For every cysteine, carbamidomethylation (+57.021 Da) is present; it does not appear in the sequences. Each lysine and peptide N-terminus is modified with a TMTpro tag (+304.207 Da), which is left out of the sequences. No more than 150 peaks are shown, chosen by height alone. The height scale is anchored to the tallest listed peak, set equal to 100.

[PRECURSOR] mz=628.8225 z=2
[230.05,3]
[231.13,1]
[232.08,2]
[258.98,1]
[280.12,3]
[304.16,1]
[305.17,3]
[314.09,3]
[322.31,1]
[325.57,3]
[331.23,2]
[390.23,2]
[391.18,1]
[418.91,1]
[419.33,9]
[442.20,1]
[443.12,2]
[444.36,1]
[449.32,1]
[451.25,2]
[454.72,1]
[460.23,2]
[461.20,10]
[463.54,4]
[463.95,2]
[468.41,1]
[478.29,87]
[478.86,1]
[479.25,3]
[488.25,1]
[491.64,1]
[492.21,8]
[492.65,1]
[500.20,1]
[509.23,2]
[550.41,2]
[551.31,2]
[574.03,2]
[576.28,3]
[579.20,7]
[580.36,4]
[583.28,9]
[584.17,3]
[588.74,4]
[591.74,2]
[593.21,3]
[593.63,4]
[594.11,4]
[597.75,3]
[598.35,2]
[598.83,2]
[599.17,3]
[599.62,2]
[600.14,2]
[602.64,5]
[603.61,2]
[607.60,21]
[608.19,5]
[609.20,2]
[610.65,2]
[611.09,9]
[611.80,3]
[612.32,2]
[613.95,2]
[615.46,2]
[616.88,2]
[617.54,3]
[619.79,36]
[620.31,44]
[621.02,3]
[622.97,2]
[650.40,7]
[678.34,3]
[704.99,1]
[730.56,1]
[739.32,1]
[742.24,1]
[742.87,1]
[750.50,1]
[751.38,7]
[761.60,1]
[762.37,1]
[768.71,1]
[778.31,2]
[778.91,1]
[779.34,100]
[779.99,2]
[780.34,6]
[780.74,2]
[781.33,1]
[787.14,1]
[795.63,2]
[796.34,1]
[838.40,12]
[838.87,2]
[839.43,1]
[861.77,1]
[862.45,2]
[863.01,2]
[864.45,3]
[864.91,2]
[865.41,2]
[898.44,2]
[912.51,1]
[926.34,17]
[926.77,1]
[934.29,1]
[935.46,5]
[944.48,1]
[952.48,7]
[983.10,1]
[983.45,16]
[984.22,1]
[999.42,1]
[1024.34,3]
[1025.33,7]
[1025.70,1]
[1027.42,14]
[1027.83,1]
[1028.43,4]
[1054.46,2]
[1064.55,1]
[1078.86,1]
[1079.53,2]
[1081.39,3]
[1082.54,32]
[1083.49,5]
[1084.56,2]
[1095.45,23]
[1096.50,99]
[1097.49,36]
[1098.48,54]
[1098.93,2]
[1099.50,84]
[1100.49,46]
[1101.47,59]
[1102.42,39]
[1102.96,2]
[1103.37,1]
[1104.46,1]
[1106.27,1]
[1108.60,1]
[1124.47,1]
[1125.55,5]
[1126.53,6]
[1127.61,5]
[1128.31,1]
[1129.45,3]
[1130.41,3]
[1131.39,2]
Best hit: NCAEFGVR
Est. probability: 99%
Molecular formula: C47[13C]7H86N14[15N]2O16S | Precursor mass error: +0.0 ppm | Matched intensity: 32% | Organism: Streptomyces formicae | Order taken from the database: none
Fragment ions:
y3 331.23
b1 419.33
y4-H2O 460.23
y4-NH3 461.20
y4 478.29
a2 551.31
b2 579.20
b2 13C 580.36
precursor-H2O 2+ 620.31
b3 650.40
y6 678.34
a4 751.38
b4 779.34
y7 838.40
b5 926.34
b6 983.45
b7 1082.54
b7 13C 1083.49

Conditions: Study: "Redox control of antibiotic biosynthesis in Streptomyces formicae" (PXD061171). The biological source of the sample is Streptomyces formicae. Recorded for this sample: material: whole-cell biomass; medium: SFM agar; time: 5 days growth. The digest was prepared with trypsin. Acquisition details: instrument Orbitrap Eclipse, fragmentation CID. Fragment masses are of low resolution, good to about 0.5 m/z.